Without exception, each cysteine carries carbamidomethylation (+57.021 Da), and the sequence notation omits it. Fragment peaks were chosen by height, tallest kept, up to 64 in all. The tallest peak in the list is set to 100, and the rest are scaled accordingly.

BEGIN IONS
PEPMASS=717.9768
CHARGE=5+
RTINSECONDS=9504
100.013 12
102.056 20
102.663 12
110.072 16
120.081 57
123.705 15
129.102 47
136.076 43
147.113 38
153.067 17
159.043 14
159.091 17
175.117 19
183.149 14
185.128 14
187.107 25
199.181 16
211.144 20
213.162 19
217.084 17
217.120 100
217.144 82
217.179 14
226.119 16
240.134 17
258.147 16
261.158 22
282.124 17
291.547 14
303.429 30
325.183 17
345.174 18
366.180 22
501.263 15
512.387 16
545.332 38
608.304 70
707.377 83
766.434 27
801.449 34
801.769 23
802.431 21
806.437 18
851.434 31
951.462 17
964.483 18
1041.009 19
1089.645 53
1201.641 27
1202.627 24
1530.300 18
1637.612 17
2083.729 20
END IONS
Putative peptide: DHIIEVVGSSM[Oxidation]PLIGDHQDEDKQLIVELVVNK [90%]
Chemical formula: C156H257N41O53S
Precursor error: +2.2 ppm
Explained intensity: 30%
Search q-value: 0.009
Species: Homo sapiens
Neutral mass: 3584.848 Da
What each peak is: 102.056 E immonium; 110.072 H immonium; 129.102 y1-H2O; 147.113 y1; 240.134 b4²⁺; 261.158 y2; 366.180 b3; 608.304 b5; 707.377 b6; 801.449 y21³⁺; 806.437 b7; 964.483 b18-NH3²⁺; 1201.641 y21²⁺

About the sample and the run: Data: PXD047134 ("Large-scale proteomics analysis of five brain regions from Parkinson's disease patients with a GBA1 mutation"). This sample is of Homo sapiens origin. The sample: material: brain tissue; clinical group: idiopathic Parkinson's disease. Peptides were produced with trypsin as the protease. Mass spectrometer: Q Exactive HF. Fragmentation method: HCD.